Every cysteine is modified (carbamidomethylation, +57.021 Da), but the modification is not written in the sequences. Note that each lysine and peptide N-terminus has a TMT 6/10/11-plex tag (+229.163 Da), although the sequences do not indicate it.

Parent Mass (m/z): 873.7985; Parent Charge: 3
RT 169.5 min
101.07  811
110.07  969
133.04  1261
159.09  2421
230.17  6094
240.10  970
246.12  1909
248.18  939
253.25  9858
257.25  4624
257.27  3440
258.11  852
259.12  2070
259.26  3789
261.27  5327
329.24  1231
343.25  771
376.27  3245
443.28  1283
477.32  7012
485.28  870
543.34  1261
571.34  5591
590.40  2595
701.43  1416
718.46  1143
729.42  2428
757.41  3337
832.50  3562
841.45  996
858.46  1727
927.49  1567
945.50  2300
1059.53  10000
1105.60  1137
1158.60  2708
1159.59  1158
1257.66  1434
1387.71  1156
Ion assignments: 376.27 y1 +K, 477.32 y2 +T, 590.40 y3 +L, 718.46 y4 +Q, 832.50 y5 +N, 329.24 b1 +V, 443.28 b2 +N, 571.34 b3 +Q, 757.41 b4 +W, 858.46 b5 +T, 945.50 b6 +S, 1059.53 b7 +N, 1158.60 b8 +V, 1257.66 b9 +V, 701.43 y4-NH3, 927.49 b6-H2O, 543.34 a3, 729.42 a4, 240.10 int. EQ-H2O, 258.11 int. EQ, 101.07 imm. Q, 133.04 imm. C(cam), 159.09 imm. W, 230.17 cleaved tag
Proposed peptide: VNQWTSNVVEQCLNQLTK
Reliability: very high
Close rivals: none in contention
Error: -5.9 ppm | Intensity explained: 63% | Backbone bonds with an ion: 14 of 17 | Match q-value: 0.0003

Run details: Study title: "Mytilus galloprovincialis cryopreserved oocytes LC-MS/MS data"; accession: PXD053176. Taxon: Mytilus galloprovincialis. Cleavage enzyme: trypsin. Instrument = LTQ Orbitrap Elite.